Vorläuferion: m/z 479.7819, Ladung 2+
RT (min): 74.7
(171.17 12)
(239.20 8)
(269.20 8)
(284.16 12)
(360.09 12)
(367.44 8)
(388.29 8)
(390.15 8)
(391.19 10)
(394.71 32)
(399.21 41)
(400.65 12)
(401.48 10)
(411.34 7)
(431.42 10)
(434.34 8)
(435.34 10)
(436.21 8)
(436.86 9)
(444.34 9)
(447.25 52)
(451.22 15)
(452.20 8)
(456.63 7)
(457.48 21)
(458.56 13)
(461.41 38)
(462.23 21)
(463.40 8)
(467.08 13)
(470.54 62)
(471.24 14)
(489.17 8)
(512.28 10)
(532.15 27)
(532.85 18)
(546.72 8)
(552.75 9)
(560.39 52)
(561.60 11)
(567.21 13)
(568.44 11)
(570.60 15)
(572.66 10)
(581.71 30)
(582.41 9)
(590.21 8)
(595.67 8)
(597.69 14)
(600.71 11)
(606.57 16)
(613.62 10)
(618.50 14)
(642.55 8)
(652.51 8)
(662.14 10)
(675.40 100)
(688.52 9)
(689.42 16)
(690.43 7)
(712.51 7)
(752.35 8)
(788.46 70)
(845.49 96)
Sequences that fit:
1) IGLDISNVK [near certain, 99%]
Modifications: none
Chemical formula: C42H75N11O14
Calculated monoisotopic mass: 957.5495 Da
Precursor error: -0.3 ppm
Explained intensity: 47%
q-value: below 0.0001
Protein: Uncharacterized protein (NWMN_0188, A0A0H3K6J0)
Precursor neutral mass: 957.549 Da
Fragment annotation:
  675.40 y6
  845.49 y8
  788.46 y7
  470.54 parent-H2O^2
  560.39 y5
  447.25 y4
  399.21 b4
  394.71 y7^2
  284.16 b3
  360.09 y3
  171.17 b2
  512.28 b5

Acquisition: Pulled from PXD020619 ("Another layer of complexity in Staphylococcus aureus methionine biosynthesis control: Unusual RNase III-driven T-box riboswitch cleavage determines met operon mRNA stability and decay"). The sample originates from Staphylococcus aureus subsp. aureus str. Newman. enzyme=trypsin. Peptide fragmentation: CID. The fragment scans are low resolution (about ±0.5 m/z).